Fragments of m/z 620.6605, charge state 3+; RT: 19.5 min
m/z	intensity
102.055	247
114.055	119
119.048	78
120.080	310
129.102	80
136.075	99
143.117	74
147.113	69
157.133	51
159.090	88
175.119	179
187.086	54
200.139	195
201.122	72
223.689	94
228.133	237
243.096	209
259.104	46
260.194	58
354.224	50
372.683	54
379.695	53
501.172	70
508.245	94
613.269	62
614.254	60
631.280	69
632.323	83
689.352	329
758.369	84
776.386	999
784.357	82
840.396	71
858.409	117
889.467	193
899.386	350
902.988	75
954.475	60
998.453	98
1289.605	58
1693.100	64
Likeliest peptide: QTC[Carbamidomethyl]AGLINLLSGTGGLER
P(correct): 0.90
Next best: none
Chemical formula: C77H134N24O27S; Calculated monoisotopic mass: 1858.9571 Da; Precursor mass error: +1.4 ppm; Explained intensity: 55%; Species: Dictyostelium discoideum; Measured neutral mass: 1858.960 Da; Order not shown by the fragments: Q1-L6, I7-N8, G12-E17
Labelled peaks: 175.119 y1, 689.352 y7, 776.386 y8, 889.467 y9, 631.280 b6, 858.409 b8, 758.369 y8-18, 379.695 y8-18^2, 501.172 b5-17, 613.269 b6-18, 614.254 b6-17, 840.396 b8-18, 200.139 internal IN-28, 201.122 internal LS, 228.133 internal IN, 102.055 imm(E)

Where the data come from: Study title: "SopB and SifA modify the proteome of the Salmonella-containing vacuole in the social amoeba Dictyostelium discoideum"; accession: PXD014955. Species in the dataset: Dictyostelium discoideum and Salmonella enterica subsp. enterica serovar Typhimurium str. 14028S. Protein digestion was performed with trypsin. Acquired on Q Exactive with HCD.